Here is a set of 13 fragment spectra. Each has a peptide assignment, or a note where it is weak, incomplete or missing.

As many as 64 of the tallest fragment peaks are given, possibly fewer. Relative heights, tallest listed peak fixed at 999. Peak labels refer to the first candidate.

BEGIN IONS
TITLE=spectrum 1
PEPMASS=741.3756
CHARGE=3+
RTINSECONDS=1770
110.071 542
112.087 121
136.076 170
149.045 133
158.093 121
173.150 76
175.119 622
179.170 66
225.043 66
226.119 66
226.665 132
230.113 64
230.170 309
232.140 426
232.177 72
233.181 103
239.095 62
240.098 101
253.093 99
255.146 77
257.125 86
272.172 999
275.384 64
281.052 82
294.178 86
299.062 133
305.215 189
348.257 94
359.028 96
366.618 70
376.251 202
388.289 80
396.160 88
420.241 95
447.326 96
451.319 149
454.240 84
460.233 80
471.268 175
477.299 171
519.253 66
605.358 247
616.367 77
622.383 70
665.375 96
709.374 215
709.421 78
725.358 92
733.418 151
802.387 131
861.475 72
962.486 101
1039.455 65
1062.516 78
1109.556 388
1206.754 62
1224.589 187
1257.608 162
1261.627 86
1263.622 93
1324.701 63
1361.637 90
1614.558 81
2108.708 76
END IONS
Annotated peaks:
175.119,y1 +R
232.140,y2 +G
519.253,y5 +TAD
962.486,y9
1109.556,y10 +F
1224.589,y11 +D
1361.637,y12 +H
376.251,b1 +[+304.2071]-A
477.299,b2 +T
605.358,b3 +Q
733.418,b4 +Q
861.475,b5 +Q
158.093,y1-NH3
348.257,a1
110.071,imm. H
112.087,imm. R-NH3
305.215,intact tag
Rank 1: [+304.2071]-ATQQQHDFTLTQTADGR
Reliability: 99%
Modifications: a TMTpro tag on the N-terminus
Cleavages seen: 11 of 16
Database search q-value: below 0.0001
Observed mass: 2221.105 Da

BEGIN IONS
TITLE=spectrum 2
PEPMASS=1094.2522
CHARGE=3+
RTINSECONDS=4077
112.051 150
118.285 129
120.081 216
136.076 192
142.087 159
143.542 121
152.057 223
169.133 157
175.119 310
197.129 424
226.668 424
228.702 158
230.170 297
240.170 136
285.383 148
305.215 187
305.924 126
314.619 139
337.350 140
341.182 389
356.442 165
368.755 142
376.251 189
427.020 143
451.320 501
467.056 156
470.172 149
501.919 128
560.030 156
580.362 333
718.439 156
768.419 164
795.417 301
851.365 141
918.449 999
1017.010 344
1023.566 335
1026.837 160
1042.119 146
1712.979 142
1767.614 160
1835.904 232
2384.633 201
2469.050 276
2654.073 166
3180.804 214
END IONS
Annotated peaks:
451.320,y1 +K[+304.2071]
580.362,y2 +E
1023.566,y7
376.251,b1 +[+304.2071]-A
795.417,b11(2+)
1835.904,b13 +MD
918.449,b13(2+)
718.439,y4-H2O
120.081,imm. F
136.076,imm. Y
305.215,intact tag
Rank 1: [+304.2071]-ARIPFYGSYTEMDPVIIASEGVEK[+304.2071]
Reliability: 90%
Modifications: a TMTpro tag on the N-terminus and a TMTpro tag on K24
Cleavages seen: 6 of 23
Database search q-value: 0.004
Observed mass: 3279.735 Da

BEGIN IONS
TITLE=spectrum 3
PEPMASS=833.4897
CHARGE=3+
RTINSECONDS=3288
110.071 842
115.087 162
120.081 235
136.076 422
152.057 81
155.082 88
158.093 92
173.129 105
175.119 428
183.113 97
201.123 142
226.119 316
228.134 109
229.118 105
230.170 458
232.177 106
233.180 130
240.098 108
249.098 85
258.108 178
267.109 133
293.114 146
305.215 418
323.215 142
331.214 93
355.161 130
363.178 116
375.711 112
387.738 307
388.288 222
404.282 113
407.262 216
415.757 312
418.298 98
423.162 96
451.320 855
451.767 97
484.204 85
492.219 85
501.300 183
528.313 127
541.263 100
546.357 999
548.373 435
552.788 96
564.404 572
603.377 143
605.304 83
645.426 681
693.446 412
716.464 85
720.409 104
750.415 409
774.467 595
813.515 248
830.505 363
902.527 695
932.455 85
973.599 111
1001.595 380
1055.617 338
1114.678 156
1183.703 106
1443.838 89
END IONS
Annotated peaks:
451.320,y1 +K[+304.2071]
564.404,y2 +L
693.446,y3 +E
830.505,y4 +H
415.757,y4(2+)
1055.617,y6 +PQ
528.313,y6(2+)
546.357,b2 +[+42.0106]-AK[+304.2071]
645.426,b3 +V
323.215,b3(2+)
774.467,b4 +E
387.738,b4(2+)
902.527,b5 +Q
451.767,b5(2+)
1001.595,b6 +V
501.300,b6(2+)
1114.678,b7 +L
1443.838,b10 +SLE
1183.703,b8-H2O
973.599,a6
173.129,LS-CO internal
183.113,LS-H2O internal
201.123,LS internal
226.119,PQ internal
228.134,QV internal
229.118,VE internal
240.098,EQ-H2O internal
249.098,HE-H2O internal
258.108,EQ internal
267.109,HE internal
355.161,EPQ internal
363.178,PQH internal
492.219,EPQH internal
605.304,PQHEL internal
110.071,imm. H
305.215,intact tag
Rank 1: [+42.0106]-AK[+304.2071]VEQVLSLEPQHELK[+304.2071]
Reliability: 99%
Modifications: acetylation on the N-terminus, a TMTpro tag on K2 and a TMTpro tag on K16
Cleavages seen: 11 of 15
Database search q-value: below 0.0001
Observed mass: 2497.447 Da

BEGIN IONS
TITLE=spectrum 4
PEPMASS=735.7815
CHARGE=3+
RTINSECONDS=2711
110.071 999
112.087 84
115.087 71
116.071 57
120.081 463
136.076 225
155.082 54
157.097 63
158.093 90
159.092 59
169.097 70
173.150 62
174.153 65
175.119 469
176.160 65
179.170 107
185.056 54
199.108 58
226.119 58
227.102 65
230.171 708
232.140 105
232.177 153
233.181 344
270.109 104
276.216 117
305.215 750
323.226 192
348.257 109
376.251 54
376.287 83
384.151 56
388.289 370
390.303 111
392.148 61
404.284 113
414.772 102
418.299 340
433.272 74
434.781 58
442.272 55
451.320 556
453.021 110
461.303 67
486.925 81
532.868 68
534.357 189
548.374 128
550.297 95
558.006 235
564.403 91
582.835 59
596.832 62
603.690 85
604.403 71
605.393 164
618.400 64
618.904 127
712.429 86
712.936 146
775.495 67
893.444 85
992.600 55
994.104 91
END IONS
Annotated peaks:
451.320,y1 +K[+304.2071]
418.299,b1 +[+304.2071]-L
532.868,b4(2+) +K[+304.2071]IT
618.400,b6(2+) +GN
712.429,b8(2+) +MG
534.357,y2-CH4SO
605.393,y3-CH4SO
775.495,y5-CH4SO
390.303,a1
305.215,intact tag
712.936,b8(2+) isotope
Rank 1: [+304.2071]-LK[+304.2071]ITGNMGLAM[+15.9949]K[+304.2071]
Reliability: 85%
Not ruled out: [+304.2071]-LK[+304.2071]ITGNM[+15.9949]GLAMK[+304.2071] 5%
Too few site-determining ions to place the modification firmly.
Modifications: a TMTpro tag on the N-terminus, a TMTpro tag on K2, oxidation on M11 and a TMTpro tag on K12
Cleavages seen: 5 of 11
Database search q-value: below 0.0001
Observed mass: 2204.323 Da

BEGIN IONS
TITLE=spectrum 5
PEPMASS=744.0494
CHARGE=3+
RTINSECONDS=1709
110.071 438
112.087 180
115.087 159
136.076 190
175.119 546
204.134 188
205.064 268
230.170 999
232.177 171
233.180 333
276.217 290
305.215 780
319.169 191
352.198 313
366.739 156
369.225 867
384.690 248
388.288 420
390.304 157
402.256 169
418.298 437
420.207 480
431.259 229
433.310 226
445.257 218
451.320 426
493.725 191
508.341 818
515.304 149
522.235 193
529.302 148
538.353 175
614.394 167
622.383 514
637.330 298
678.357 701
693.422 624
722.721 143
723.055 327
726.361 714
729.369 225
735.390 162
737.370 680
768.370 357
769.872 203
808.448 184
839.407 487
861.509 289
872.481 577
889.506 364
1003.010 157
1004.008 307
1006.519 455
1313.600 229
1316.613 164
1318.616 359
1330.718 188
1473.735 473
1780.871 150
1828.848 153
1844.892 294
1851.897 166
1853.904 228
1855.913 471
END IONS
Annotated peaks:
451.320,y1 +K[+304.2071]
508.341,y2 +G
622.383,y3 +N
693.422,y4 +A
808.448,y5 +D
418.298,b1 +[+304.2071]-L
889.506,b5
445.257,b5(2+)
529.302,b7(2+) +PA
433.310,y1-H2O
614.394,b3-NH3
872.481,b5-NH3
1473.735,b11-CH4SO
390.304,a1
861.509,a5
722.721,parent-CH4SO(3+)
112.087,imm. R-NH3
305.215,intact tag
723.055,parent-CH4SO(3+) isotope
Rank 1: [+304.2071]-LGREEPAMSM[+15.9949]DANGK[+304.2071]
Reliability: 55%
Not ruled out: [+304.2071]-LGREEPAM[+15.9949]SMDANGK[+304.2071] 45%
Too few site-determining ions to place the modification firmly.
Observed mass: 2229.126 Da

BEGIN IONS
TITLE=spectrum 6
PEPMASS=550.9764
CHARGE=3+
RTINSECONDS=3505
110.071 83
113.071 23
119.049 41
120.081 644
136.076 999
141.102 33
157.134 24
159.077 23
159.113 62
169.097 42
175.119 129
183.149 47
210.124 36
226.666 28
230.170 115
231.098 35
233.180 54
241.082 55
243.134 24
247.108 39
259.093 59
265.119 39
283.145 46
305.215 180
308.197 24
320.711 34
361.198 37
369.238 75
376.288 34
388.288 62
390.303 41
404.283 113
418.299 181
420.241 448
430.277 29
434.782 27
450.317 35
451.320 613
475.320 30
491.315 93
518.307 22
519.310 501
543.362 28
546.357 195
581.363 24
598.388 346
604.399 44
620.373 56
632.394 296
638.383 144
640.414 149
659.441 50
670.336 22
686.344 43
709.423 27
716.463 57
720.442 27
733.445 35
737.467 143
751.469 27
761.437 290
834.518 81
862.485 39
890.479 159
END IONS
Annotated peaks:
451.320,y1 +K[+304.2071]
598.388,y2 +F
420.241,b1 +[+304.2071]-D
519.310,b2 +V
632.394,b3 +I
761.437,b4 +E
890.479,b5 +E
581.363,y2-NH3
491.315,a2
604.399,a3
733.445,a4
862.485,a5
231.098,EE-CO internal
241.082,EE-H2O internal
243.134,IE internal
259.093,EE internal
120.081,imm. F
136.076,imm. Y
305.215,intact tag
Rank 1: [+304.2071]-DVIEEYFK[+304.2071]
Reliability: 99%
Modifications: a TMTpro tag on the N-terminus and a TMTpro tag on K8
Cleavages seen: 7 of 7
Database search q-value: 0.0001
Observed mass: 1649.907 Da

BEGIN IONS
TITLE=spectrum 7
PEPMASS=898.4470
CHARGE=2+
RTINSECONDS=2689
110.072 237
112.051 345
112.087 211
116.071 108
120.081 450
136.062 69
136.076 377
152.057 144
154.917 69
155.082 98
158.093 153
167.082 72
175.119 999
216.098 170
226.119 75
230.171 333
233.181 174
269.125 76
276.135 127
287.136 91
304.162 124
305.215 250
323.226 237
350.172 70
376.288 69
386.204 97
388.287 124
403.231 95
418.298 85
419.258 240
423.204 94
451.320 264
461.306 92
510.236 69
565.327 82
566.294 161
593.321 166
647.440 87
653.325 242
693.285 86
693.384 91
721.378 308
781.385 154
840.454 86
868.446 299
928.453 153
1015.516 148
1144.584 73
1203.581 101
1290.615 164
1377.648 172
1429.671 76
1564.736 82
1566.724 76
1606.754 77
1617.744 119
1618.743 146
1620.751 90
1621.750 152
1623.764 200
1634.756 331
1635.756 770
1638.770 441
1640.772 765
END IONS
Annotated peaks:
175.119,y1 +R
304.162,y2 +E
403.231,y3 +V
566.294,y4 +Y
653.325,y5 +S
781.385,y6 +Q
928.453,y7 +F
1203.581,y9 +QF
1290.615,y10 +S
1377.648,y11 +S
419.258,b1 +[+304.2071]-N
593.321,b3 +SS
721.378,b4 +Q
868.446,b5 +F
1015.516,b6 +F
158.093,y1-NH3
287.136,y2-NH3
386.204,y3-NH3
565.327,a3
693.384,a4
840.454,a5
216.098,SQ internal
276.135,QF internal
350.172,SYV internal
423.204,QFF internal
510.236,SQFF internal
112.087,imm. R-NH3
120.081,imm. F
136.076,imm. Y
305.215,intact tag
Rank 1: [+304.2071]-NSSQFFQSYVER
Reliability: 99%
Modifications: a TMTpro tag on the N-terminus
Cleavages seen: 11 of 11
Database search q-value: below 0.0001
Observed mass: 1794.879 Da

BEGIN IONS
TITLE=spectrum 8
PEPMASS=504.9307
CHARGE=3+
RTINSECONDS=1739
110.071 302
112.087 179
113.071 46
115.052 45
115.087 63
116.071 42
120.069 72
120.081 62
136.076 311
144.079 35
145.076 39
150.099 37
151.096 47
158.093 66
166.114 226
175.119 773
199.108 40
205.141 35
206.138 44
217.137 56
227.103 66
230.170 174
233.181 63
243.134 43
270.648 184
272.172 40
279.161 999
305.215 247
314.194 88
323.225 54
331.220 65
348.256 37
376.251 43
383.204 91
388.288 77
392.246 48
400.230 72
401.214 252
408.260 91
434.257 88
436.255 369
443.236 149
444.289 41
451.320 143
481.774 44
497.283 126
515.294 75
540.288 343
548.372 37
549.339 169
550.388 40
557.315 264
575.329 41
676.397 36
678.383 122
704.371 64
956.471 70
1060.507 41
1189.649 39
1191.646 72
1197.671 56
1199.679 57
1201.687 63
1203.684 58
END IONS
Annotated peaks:
175.119,y1 +R
331.220,y2 +R
166.114,y2(2+)
557.315,y4 +PE
279.161,y4(2+)
436.255,b1 +[+304.2071]-M
549.339,b2 +I
678.383,b3 +E
956.471,b5 +YD
158.093,y1-NH3
314.194,y2-NH3
443.236,y3-NH3
540.288,y4-NH3
270.648,y4-NH3(2+)
1060.507,y8-NH3
408.260,a1
199.108,PE-CO internal
227.103,PE internal
243.134,IE internal
383.204,PER internal
112.087,imm. R-NH3
136.076,imm. Y
305.215,intact tag
Rank 1: [+304.2071]-MIEYDPERR
Reliability: 99%
Modifications: a TMTpro tag on the N-terminus
Cleavages seen: 6 of 8
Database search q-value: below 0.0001
Observed mass: 1511.770 Da

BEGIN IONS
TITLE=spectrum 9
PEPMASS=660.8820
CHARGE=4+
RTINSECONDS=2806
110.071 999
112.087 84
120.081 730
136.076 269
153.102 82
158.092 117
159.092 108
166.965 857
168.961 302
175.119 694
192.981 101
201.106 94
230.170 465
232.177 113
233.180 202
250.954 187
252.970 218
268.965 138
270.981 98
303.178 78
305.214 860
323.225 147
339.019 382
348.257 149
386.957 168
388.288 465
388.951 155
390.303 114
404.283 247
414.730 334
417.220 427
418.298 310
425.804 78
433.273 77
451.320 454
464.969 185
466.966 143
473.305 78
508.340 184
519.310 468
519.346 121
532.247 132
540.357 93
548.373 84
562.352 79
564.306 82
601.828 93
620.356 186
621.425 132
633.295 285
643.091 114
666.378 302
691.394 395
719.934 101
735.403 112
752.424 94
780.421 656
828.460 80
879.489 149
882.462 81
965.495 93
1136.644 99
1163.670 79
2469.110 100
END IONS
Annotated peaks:
175.119,y1 +R
601.828,y10(2+)
418.298,b1 +[+304.2071]-L
425.804,b2(2+) +K[+304.2071]
540.357,b4(2+) +TQ
719.934,b7(2+) +MLD
158.092,y1-NH3
390.303,a1
112.087,imm. R-NH3
305.214,intact tag
Rank 1: [+304.2071]-LK[+304.2071]TQMLDQEELLASTRR
Reliability: 90%
Modifications: a TMTpro tag on the N-terminus and a TMTpro tag on K2
Cleavages seen: 5 of 16
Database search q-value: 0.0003
Observed mass: 2639.499 Da

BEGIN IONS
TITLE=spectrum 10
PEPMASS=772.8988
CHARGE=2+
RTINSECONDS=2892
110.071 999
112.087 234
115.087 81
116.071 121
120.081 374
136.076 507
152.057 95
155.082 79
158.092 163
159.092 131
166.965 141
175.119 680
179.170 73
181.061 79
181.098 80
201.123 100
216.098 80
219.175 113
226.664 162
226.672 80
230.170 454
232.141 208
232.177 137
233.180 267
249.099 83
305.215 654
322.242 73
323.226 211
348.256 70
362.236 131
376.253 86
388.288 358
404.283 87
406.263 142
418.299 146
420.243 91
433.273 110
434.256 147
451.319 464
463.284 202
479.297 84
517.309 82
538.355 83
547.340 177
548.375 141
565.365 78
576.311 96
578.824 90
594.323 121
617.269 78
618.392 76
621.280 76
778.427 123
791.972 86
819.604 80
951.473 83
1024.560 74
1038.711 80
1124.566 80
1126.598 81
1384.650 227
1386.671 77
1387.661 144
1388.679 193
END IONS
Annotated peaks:
175.119,y1 +R
232.141,y2 +G
576.311,y6
951.473,y9 +PFM
362.236,b1 +[+304.2071]-G
594.323,b3 +MT
158.092,y1-NH3
112.087,imm. R-NH3
120.081,imm. F
305.215,intact tag
Rank 1: [+304.2071]-GMTPFMSAVSGR
Reliability: 90%
Modifications: a TMTpro tag on the N-terminus
Cleavages seen: 5 of 11
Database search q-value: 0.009
Observed mass: 1543.783 Da

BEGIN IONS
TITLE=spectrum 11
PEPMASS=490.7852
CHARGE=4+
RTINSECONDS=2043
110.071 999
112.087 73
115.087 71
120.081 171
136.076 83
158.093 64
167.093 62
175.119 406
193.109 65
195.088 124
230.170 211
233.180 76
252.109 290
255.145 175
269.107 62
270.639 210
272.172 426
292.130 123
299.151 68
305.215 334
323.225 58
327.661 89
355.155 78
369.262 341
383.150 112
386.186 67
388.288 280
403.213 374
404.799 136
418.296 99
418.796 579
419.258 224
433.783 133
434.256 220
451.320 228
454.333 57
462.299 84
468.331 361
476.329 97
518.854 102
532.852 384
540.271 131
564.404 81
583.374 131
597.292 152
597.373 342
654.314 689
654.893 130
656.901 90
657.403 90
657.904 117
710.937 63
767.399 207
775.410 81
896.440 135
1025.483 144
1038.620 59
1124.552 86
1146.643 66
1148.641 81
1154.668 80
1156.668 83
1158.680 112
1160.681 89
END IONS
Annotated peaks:
175.119,y1 +R
272.172,y2 +P
403.213,y3 +M
540.271,y4 +H
270.639,y4(2+)
597.292,y5 +G
299.151,y5(2+)
654.314,y6 +G
327.661,y6(2+)
767.399,y7 +L
896.440,y8 +E
1025.483,y9 +E
1124.552,y10 +V
369.262,b1(2+) +[+304.2071]-K[+304.2071]
418.796,b2(2+) +V
468.331,b3(2+) +V
532.852,b4(2+) +E
597.373,b5(2+) +E
710.937,b8(2+) +LGG
158.093,y1-NH3
255.145,y2-NH3
386.186,y3-NH3
167.093,GH-CO internal
195.088,GH internal
252.109,GGH internal
269.107,HM internal
383.150,GGHM internal
110.071,imm. H
112.087,imm. R-NH3
305.215,intact tag
Rank 1: [+304.2071]-K[+304.2071]VVEELGGHMPR
Reliability: 99%
Modifications: a TMTpro tag on the N-terminus and a TMTpro tag on K1
Cleavages seen: 11 of 11
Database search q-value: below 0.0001
Observed mass: 1959.112 Da

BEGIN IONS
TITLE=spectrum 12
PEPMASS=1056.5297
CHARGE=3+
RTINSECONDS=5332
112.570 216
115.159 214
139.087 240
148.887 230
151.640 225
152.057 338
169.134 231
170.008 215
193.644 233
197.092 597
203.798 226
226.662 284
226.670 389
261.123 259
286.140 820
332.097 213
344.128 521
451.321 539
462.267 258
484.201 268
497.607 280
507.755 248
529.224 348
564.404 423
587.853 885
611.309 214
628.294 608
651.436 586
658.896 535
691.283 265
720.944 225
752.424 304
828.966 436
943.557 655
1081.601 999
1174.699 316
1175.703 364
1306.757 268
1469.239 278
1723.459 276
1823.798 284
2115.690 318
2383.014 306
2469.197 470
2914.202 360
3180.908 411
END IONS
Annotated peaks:
451.321,y1 +K[+304.2071]
564.404,y2 +L
651.436,y3 +S
1174.699,y8
587.853,y8(2+)
286.140,b3 +[+42.0106]-TAA
529.224,b5 +EN
628.294,b6 +V
197.092,b2-H2O
344.128,PMD internal
1175.703,y8 isotope
Rank 1: [+42.0106]-TAAENVCYTLINVPMDSEPPSEISLK[+304.2071]
Reliability: 90%
Modifications: acetylation on the N-terminus and a TMTpro tag on K26
Cleavages seen: 7 of 25
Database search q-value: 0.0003
Observed mass: 3166.567 Da

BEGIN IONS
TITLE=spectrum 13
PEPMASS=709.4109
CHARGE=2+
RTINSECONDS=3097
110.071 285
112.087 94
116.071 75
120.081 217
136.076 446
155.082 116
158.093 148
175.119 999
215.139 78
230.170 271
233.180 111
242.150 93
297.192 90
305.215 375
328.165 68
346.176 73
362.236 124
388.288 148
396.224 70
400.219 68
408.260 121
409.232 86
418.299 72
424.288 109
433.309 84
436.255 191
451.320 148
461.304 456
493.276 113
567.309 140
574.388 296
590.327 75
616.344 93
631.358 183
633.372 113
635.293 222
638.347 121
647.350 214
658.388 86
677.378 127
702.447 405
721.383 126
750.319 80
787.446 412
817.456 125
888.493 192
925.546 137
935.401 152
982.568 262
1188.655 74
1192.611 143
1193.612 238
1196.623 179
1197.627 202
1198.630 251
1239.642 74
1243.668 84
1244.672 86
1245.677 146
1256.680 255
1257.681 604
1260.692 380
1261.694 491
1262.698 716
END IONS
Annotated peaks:
175.119,y1 +R
658.388,y6
925.546,y9 +PGI
982.568,y10 +G
436.255,b1 +[+304.2071]-M
493.276,b2 +G
590.327,b3 +P
647.350,b4 +G
817.456,b6 +IG
888.493,b7 +A
158.093,y1-NH3
400.219,y3-NH3
408.260,a1
242.150,IGA internal
396.224,PGIGA internal
112.087,imm. R-NH3
305.215,intact tag
Rank 1: [+304.2071]-MGPGIGAILER
Reliability: 99%
Modifications: a TMTpro tag on the N-terminus
Cleavages seen: 8 of 10
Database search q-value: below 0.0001
Observed mass: 1416.807 Da

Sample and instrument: Sample species: Homo sapiens. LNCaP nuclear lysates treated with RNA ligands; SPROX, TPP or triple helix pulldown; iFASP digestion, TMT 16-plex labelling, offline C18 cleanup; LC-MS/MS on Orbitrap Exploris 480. Recorded for this sample: strain: LNCaP; material: nuclear lysate. Peptides were produced with trypsin as the protease. Instrument = Orbitrap Exploris 480; fragmentation = HCD.